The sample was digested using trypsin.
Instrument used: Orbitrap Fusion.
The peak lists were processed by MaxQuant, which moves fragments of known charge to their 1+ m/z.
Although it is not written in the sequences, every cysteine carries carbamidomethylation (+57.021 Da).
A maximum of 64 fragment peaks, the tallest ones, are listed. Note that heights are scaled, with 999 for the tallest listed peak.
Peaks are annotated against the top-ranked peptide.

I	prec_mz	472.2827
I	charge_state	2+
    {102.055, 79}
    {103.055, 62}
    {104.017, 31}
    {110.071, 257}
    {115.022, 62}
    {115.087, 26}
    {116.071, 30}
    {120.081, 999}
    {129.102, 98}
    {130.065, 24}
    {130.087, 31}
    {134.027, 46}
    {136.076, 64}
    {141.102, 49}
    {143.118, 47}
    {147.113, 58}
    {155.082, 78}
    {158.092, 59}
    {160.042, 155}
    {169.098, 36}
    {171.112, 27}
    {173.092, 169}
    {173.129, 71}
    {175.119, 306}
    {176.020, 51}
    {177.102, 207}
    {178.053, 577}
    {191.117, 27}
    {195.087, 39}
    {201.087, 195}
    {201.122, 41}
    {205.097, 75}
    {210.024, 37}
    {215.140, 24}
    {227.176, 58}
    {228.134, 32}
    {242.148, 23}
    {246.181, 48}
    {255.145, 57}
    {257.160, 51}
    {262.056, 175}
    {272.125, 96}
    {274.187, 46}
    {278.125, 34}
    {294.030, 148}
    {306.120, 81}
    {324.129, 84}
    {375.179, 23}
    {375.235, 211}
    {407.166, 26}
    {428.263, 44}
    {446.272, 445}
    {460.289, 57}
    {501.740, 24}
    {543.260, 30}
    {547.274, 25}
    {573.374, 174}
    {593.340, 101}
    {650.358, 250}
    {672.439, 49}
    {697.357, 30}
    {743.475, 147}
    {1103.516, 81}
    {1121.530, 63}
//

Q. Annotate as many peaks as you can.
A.
175.119 y1
201.087 b2
573.374 y5
173.092 a2
743.475 y7
272.125 b3
102.055 E immonium
158.092 y1-NH3
460.289 y4
672.439 y6

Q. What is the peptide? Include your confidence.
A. {"AEAVLATLR": "near certain, 99%"}

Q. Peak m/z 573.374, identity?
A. The ion at m/z 573.374 is y5, corresponding to the last 5 residues (LATLR), charge 1+.